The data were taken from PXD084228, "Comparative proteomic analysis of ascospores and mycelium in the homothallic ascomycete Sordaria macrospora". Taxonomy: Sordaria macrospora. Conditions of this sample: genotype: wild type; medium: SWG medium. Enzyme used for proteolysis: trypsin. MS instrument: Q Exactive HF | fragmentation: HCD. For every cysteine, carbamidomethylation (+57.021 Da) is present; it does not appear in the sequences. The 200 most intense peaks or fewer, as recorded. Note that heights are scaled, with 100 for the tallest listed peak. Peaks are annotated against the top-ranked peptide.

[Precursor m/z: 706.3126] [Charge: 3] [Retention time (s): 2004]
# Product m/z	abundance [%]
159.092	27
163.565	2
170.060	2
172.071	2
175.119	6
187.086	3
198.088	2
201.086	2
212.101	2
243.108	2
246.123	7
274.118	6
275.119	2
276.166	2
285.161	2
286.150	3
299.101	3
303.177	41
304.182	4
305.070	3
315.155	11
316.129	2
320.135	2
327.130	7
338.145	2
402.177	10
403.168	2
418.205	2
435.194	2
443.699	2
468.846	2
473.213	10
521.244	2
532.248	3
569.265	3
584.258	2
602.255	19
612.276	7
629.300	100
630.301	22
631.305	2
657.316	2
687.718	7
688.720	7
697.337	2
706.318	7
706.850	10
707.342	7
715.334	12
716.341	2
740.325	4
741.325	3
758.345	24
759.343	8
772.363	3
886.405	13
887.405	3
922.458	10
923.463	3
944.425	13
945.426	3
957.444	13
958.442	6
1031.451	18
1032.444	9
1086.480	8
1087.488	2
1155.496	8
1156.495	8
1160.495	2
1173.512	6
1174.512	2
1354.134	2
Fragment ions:
175.119  y1
303.177  y2
418.205  y3
532.248  y4
629.300  y5
315.155  y5^2
758.345  y6
944.425  y7
1031.451  y8
1160.495  y9
402.177  b3
473.213  b4
602.255  b5
715.334  b6
772.363  b7
886.405  b8
957.444  b9
1086.480  b10
1173.512  b11
286.150  y2-NH3
612.276  y5-NH3
740.325  y6-H2O
697.337  b6-H2O
435.194  b8-NH3^2
1155.496  b11-H2O
706.318  precursor^3
172.071  int GN
201.086  int AE
212.101  int PN
243.108  int GNA
246.123  int SW-CO
274.118  int SW
316.129  int WE
320.135  int HAE-H2O
327.130  int PND
338.145  int HAE
159.092  W immonium
275.119  int SW M+1
304.182  y2 M+1
630.301  y5 M+1
631.305  y5 M+2
716.341  b6 M+1
741.325  y6-H2O M+1
759.343  y6 M+1
887.405  b8 M+1
945.426  y7 M+1
958.442  b9 M+1
1087.488  b10 M+1
1156.495  b11-H2O M+1
1174.512  b11 M+1
Interpretation: TYHAEIGNAESWEPNDQR
Probability correct: 99%
Mods: none; Theoretical neutral mass: 2115.9246 Da; Backbone bonds with an ion: 15 of 17; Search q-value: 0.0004; Protein: S-adenosyl-L-methionine-dependent methyltransferase (SMACR_12884, A0A8S8ZBU3); Position in protein: 87-104